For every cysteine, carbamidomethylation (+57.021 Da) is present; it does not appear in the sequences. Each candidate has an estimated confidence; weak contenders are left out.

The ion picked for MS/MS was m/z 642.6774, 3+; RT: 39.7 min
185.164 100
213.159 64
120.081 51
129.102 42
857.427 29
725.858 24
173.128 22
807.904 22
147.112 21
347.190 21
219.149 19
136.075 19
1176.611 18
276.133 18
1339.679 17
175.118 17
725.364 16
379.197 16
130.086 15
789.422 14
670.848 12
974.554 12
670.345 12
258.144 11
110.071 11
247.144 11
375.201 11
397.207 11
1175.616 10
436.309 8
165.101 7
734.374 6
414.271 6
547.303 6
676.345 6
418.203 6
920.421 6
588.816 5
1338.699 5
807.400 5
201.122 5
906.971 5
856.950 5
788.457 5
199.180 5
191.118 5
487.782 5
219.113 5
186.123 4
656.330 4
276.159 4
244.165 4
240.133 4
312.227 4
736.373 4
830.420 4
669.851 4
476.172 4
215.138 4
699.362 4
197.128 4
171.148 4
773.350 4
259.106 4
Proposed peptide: IVVFQYSDGKLQ[+0.9840]TVAEK [99%]
Modifications: deamidation on Q12 | Chemical formula: C88H140N20O28 | Calculated monoisotopic mass: 1925.0146 Da | Precursor mass error: -2.2 ppm | Explained intensity: 78% | Bond coverage: 13 of 16 | Organism: Homo sapiens | Neutral mass: 1925.010 Da
Peak assignments: immonium F 120.081, y1-H2O 129.102, y1-NH3 130.086, immonium Y 136.075, y1 147.112, int(TV-CO) 173.128, a2 185.164, int(GK) 186.123, int(TV) 201.122, b2 213.159, int(VF-CO) 219.149, int(VF) 247.144, y2-H2O 258.144, int(FQ) 276.133, y2 276.159, b3 312.227, y3 347.190, int(VFQ) 375.201, y9^2+ 487.782, y5 547.303, y11^2+ 588.816, y12^2+ 670.345, y12^2+ iso1 670.848, y6 676.345, y13-H2O^2+ 725.364, y13-NH3^2+ 725.858, y13^2+ 734.374, y7 789.422, y14^2+ 807.904, y15^2+ 857.427, y16^2+ 906.971, y9 974.554, y11 1176.611, y12 1339.679

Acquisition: Source organism: Homo sapiens. Protease for the digest: trypsin. The technique used to fragment the peptides was HCD.